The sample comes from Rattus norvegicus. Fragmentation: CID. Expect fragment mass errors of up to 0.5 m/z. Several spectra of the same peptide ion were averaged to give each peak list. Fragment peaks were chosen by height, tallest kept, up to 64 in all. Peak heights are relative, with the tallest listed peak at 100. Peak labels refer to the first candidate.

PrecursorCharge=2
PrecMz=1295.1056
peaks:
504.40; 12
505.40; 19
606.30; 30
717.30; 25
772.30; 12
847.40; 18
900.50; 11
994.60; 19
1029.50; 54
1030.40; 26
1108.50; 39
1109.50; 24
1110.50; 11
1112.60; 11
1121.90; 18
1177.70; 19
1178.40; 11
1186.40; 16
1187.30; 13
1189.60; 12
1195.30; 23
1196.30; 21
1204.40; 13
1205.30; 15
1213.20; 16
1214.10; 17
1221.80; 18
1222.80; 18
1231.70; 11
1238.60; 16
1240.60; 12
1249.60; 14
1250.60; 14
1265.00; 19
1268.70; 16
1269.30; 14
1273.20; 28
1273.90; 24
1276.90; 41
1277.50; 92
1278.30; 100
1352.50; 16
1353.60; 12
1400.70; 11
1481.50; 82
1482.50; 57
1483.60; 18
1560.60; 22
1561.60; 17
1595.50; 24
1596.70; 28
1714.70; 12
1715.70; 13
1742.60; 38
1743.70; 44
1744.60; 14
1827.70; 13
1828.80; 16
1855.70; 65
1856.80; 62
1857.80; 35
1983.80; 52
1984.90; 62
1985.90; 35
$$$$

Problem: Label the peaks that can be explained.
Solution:
y5 505.40
y6 +T 606.30
y8 +LQ 847.40
y9 +F 994.60
y10 +N 1108.50
y12 +YE 1400.70
y13 +C[Carbamidomethyl] 1560.60
y20++ 1195.30
y21++ +S 1238.60
b4 504.40
b7 +PGN 772.30
b8 +Q 900.50
b9 +E 1029.50
b10 +C[Carbamidomethyl] 1189.60
b11 +Y 1352.50
b12 +E 1481.50
b13 +N 1595.50
b14 +F 1742.60
b15 +L 1855.70
b16 +Q 1983.80
y7-NH3 717.30
y19-H2O++ 1112.60
a14 1714.70
b9 M+1 1030.40
y10 M+1 1109.50
b11 M+1 1353.60
b12 M+1 1482.50
y13 M+1 1561.60
b13 M+1 1596.70
b14 M+1 1743.70
b15 M+1 1856.80
b16 M+1 1984.90

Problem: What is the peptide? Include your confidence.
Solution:
- ISFRPGNQEC[Carbamidomethyl]YENFLQTGETAK (prob. 99%)

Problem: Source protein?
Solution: Solute carrier family 12 member 1 (Slc12a1, P55016), residues 56 to 77.

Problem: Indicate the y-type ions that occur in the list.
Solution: y5, y6, y8, y9, y10, y12, y13, y20 and y21.